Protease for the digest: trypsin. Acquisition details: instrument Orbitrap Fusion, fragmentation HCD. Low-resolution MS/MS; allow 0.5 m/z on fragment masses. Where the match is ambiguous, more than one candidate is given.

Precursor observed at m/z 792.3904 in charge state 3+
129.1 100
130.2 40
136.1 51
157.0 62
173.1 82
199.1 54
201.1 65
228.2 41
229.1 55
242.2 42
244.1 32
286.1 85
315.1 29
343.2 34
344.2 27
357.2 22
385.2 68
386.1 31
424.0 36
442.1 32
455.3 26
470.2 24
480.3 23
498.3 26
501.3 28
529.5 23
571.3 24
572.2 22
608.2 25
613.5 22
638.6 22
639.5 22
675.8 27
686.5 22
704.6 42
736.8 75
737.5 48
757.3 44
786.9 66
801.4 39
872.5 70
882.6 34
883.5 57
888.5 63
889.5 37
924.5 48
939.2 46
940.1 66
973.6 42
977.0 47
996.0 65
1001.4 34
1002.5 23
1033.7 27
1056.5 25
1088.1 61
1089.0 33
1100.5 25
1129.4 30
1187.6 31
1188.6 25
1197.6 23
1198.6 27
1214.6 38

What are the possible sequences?
GVEVIIYEPVM[+15.9949]KEDSFFNSR
Match confidence: 99%

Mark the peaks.
mz,ion
129.1,a2
286.1,b3
736.8,y12^2
872.5,y7
385.2,b4
996.0,y16^2
157.0,b2
136.1,Imm-Y
757.3,y6
801.4,y13^2
1001.4,y8
1129.4,y9
501.3,y8^2
498.3,b5
470.2,a5
480.3,b5-H2O
1002.5,y8 iso1
357.2,a4
638.6,y10^2

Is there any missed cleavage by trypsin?
Missed cleavages: 1; C-terminal to K12.

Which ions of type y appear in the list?
y6, y7, y8, y9, y10, y12, y13 and y16.

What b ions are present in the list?
b2, b3, b4 and b5.